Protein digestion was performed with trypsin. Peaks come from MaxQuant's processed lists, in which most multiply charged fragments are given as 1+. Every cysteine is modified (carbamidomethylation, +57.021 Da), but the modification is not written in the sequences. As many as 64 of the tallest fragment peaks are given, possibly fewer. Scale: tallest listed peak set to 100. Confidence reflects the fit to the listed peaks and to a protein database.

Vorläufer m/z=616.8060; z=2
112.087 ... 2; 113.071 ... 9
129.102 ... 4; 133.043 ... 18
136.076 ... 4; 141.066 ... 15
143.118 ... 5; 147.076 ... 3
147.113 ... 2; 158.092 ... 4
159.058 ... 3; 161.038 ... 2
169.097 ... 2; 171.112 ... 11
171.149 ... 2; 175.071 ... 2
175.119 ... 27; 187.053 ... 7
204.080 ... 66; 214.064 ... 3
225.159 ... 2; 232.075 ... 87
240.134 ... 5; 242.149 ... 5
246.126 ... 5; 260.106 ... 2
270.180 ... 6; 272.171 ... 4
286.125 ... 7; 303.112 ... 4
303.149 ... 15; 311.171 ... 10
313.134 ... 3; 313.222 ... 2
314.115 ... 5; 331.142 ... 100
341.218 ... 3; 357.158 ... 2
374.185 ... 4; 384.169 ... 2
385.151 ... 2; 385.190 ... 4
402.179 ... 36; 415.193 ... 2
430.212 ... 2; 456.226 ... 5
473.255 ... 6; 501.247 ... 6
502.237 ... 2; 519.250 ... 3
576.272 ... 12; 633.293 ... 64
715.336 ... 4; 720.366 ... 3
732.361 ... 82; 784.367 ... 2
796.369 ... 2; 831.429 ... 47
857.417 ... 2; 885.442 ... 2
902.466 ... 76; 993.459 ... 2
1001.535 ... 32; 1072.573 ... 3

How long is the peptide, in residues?
The peptide has 12 residues.

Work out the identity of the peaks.
y(1)+ (175.12); y(4)+ (519.25); y(5)+ (576.27); y(6)+ (633.29); y(7)+ (732.36); y(8)+ (831.43); y(9)+ (902.47); y(10)+ (1001.54); y(11)+ (1072.57); b(2)+ (232.08); b(3)+ (331.14); b(4)+ (402.18); b(5)+ (501.25); y(1)-NH3+ (158.09); y(3)-NH3+ (415.19); y(7)-NH3+ (715.34); y(9)-NH3+ (885.44); b(2)-H2O+ (214.06); b(3)-H2O+ (313.13); b(4)-H2O+ (384.17); a(1)+ (133.04); a(2)+ (204.08); a(3)+ (303.15); a(4)+ (374.19); a(5)+ (473.26); internal AV-CO (143.12); internal AV (171.11); internal AVA (242.15); internal VAV (270.18); internal AVAV (341.22); immonium R-NH3 (112.09)

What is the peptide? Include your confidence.
CAVAVVGGSQER 0.99